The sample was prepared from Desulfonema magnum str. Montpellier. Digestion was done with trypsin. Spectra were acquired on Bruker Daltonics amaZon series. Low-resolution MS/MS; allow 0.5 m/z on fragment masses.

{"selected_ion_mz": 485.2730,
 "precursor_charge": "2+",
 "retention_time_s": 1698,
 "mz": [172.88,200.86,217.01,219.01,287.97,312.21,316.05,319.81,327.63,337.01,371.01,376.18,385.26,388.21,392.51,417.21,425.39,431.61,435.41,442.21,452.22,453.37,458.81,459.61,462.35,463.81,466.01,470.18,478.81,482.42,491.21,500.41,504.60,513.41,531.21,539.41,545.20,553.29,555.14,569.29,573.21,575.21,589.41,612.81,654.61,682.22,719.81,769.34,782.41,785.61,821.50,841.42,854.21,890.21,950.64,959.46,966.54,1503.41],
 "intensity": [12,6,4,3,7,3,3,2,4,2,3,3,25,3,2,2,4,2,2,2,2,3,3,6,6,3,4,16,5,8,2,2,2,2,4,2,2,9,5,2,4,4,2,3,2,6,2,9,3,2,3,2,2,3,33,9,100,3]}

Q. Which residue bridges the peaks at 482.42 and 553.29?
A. The peaks are 70.87 apart, matching alanine (A) with residue mass 71.04.

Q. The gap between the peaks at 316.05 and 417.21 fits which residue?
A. The residue mass of threonine (T) is 101.05, which matches the gap of 101.16.

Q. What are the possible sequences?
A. SIDTAGHIR
Estimated confidence: almost certain, 99%

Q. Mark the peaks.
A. 425.39 = y3; 482.42 = y4; 553.29 = y5; 327.63 = y6++; 769.34 = y7; 385.26 = y7++; 316.05 = b3; 417.21 = b4; 545.20 = b6; 682.22 = b7; 470.18 = b5-H2O; 172.88 = a2

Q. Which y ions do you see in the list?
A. y3, y4, y5, y6 and y7.

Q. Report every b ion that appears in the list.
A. b3, b4, b6 and b7.

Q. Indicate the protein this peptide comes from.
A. Cobyrinic acid ac-diamide synthase (dnm_063880, A0A975GQX1), residues 169 to 177.

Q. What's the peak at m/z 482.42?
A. The peak at m/z 482.42 belongs to y4, i.e. the last 4 residues (GHIR), charge 1+.